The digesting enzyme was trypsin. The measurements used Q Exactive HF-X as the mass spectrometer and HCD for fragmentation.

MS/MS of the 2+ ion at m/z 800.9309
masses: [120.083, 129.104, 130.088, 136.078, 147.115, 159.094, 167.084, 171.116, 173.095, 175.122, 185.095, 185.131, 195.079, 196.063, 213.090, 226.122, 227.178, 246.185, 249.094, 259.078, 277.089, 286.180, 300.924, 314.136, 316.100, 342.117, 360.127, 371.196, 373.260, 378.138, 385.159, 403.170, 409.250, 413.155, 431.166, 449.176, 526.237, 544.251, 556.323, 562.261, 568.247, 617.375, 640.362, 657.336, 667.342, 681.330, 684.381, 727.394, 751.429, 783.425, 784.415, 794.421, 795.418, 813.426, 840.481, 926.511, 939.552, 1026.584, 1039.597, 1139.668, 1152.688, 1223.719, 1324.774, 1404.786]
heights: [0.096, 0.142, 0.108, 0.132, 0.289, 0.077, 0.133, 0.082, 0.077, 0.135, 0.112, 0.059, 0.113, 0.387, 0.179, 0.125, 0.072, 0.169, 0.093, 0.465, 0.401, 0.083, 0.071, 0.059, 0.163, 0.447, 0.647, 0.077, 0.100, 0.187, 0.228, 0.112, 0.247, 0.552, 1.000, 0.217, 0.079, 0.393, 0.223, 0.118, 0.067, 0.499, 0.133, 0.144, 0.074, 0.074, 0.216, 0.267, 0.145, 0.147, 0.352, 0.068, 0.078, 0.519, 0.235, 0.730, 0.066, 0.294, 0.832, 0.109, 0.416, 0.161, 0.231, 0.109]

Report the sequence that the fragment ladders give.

Charge 2+ and m/z 800.9309 put the neutral mass of the precursor at 1599.847 Da.

The y series goes from the C-terminus, and its starting value is water plus a proton (19.018):
y1 147.115: +128.097 = K
y2 246.185: +99.070 = V
y3 409.250: +163.065 = Y
y4 556.323: +147.073 = F
y5 684.381: +128.058 = Q
y6 813.426: +129.045 = E
y7 926.511: +113.085 = L/I
y8 1039.597: +113.086 = L/I
y9 1152.688: +113.091 = L/I
y10 1223.719: +71.031 = A
y11 1324.774: +101.055 = T
Remaining mass between the last y ion and MH+: 276.08 = possibly E + M(+15.99)

From a start of one proton (1.007), the b ions read from the N-terminal end:
b2 277.089: +276.082 = possibly E + M(+15.99)
b3 378.138: +101.049 = T
b4 449.176: +71.038 = A
b5 562.261: +113.085 = L/I

These steps get as far as {276.082}TALLLEQFYVK, leaving the gaps open. Read L as L or I.

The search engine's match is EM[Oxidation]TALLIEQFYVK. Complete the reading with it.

EM[Oxidation] accounts for the 276.082 gap (calc. 276.078).
The peptide's calculated mass is 1599.822 Da.

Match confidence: 0.99
Labelled peaks: Imm-F (120.08) | y1-H2O (129.10) | y1-NH3 (130.09) | Imm-Y (136.08) | y1 (147.12) | internal TA (173.10) | internal AL (185.13) | b2-CH4SO (213.09) | internal LL (227.18) | y2 (246.19) | a2 (249.09) | b2-H2O (259.08) | b2 (277.09) | internal TAL (286.18) | b3-CH4SO (314.14) | b3-H2O (360.13) | internal IEQ (371.20) | b3 (378.14) | y3 (409.25) | b4-H2O (431.17) | b4 (449.18) | b5-H2O (544.25) | y4 (556.32) | b5 (562.26) | internal EQFY (568.25) | b6-H2O (657.34) | y5 (684.38) | y6-H2O (795.42) | y6 (813.43) | y7 (926.51) | y8 (1039.60) | y9 (1152.69) | y10 (1223.72) | y11 (1324.77)